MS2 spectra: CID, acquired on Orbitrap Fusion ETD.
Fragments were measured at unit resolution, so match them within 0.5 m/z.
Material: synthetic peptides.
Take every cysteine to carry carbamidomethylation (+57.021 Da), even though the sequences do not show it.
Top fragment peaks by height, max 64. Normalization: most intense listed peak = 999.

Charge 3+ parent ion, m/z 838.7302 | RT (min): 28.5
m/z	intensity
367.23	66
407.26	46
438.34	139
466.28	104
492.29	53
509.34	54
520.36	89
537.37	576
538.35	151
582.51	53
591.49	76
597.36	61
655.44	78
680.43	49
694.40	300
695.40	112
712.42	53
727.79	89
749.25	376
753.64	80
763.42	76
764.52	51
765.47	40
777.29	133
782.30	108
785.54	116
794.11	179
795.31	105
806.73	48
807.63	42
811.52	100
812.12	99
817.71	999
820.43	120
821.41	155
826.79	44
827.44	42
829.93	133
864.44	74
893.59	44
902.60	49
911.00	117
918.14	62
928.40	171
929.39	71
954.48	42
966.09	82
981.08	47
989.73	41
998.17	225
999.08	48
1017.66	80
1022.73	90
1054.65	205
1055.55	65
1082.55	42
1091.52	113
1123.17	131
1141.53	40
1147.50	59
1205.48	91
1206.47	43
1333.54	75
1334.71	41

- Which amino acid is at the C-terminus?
  Arginine, written R.

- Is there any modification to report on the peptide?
  Yes. What should be reported: oxidation on M15.

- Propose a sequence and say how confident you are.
  GLVHLCCNKVQNYSM(ox)PTSSFR
Conf.: 99%

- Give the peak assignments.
  597.36	y5
694.40	y6
928.40	y8
1091.52	y9
1205.48	y10
1333.54	y11
918.14	y15++
998.17	y16++
1054.65	y17++
1123.17	y18++
749.25	y18+++
782.30	y19+++
407.26	b4
520.36	b5
680.43	b6
954.48	b8
1082.55	b9
591.49	b10++
655.44	b11++
712.42	b12++
794.11	b13++
911.00	b15++
695.40	y6 isotope
929.39	y8 isotope
1206.47	y10 isotope
1334.71	y11 isotope

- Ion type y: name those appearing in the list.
  y5, y6, y8, y9, y10, y11, y15, y16, y17, y18 and y19.

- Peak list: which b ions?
  b4, b5, b6, b8, b9, b10, b11, b12, b13 and b15.

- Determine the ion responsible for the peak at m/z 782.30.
  m/z 782.30: y19+++, the last 19 residues (VHLCCNKVQNYSMPTSSFR), charge 3+.